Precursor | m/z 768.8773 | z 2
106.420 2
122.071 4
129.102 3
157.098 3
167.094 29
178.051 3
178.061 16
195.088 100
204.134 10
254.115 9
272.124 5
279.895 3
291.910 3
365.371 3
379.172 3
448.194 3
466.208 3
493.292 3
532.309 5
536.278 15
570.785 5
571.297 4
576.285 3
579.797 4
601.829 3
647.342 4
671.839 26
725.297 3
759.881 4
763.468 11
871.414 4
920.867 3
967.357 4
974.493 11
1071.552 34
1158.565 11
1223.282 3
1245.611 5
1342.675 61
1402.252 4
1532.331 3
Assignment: GHPSSPPMVDTVQGK (high)
Precursor mass error: -0.1 ppm; Intensity explained: 80%; Cleavages seen: 8 of 14; Protein: Carboxylesterase 1E (Ces1e, Q64176); Organism: Mus musculus; Neutral mass: 1535.740 Da; Order not fixed by the main ion series: G1-H2, P7-V9, T11-Q13, G14-K15
Fragment assignments:
195.09,b2
1342.68,y13
1071.55,y10
167.09,a2
671.84,y13(2+)
536.28,y10(2+)
1158.57,y11
974.49,y9
204.13,y2
254.12,internal-PSS-H2O
1245.61,y12
532.31,y5
272.12,internal-PSS
570.79,y11-H2O(2+)
759.88,precursor-H2O(2+)
579.80,y11(2+)
647.34,y6
129.10,y1-H2O
466.21,b5
448.19,b5-H2O
379.17,b4

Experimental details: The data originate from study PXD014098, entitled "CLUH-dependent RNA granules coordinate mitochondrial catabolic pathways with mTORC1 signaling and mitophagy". The sample analysed here came from Mus musculus. Recorded for this sample: material: primary hepatocytes; genotype: liver-specific Cluh knockout. Digestion was done with trypsin. The mass spectrometer used was Q Exactive, with HCD as the fragmentation method.